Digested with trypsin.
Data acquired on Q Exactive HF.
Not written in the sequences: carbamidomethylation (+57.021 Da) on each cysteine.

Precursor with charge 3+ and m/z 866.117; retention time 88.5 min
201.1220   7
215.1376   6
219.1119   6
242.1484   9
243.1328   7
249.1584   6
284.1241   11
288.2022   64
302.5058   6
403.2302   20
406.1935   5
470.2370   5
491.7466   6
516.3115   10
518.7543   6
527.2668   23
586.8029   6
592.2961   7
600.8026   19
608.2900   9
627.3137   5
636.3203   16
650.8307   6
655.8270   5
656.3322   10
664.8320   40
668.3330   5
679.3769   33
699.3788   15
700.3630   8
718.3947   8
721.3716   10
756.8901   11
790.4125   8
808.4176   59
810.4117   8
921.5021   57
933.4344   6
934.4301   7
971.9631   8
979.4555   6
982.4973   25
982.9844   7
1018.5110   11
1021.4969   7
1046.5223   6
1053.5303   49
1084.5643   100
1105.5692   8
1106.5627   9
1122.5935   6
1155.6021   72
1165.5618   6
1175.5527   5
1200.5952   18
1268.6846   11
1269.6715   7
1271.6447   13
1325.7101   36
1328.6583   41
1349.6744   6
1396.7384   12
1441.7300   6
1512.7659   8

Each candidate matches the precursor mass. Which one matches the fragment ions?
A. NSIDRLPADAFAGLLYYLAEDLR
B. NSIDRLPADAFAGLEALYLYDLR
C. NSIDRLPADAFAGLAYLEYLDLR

Answer C: NSIDRLPADAFAGLAYLEYLDLR. Series b and y, matched ions: 19 for A, 20 for B and 26 for C.

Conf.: 99%
Fragment ions: 1084.56 y8 | 1155.60 y9 | 288.20 y2 | 808.42 y6 | 921.50 y7 | 1053.53 b10 | 1328.66 b13 | 664.83 b13²⁺ | 1325.71 y11 | 679.38 y5 | 982.50 b9 | 527.27 b10²⁺ | 403.23 y3 | 600.80 b11²⁺ | 1200.60 b11 | 636.32 b12²⁺ | 699.38 b6 | 1271.64 b12 | 1396.74 y12 | 1268.68 y10 | 756.89 b15²⁺ | 284.12 int PAD | 721.37 b14²⁺ | 516.31 y4 | 242.15 int AGL | 1512.77 b15 | 790.41 y6-H2O | 201.12 int SI | 243.13 int LE | 592.30 b11-NH3²⁺ | 491.75 b9²⁺ | 219.11 int AF | 215.14 int LE-CO | 518.75 b10-NH3²⁺ | 1441.73 b14 | 627.31 b12-H2O²⁺ | 655.83 b13-H2O²⁺ | 406.19 int YLE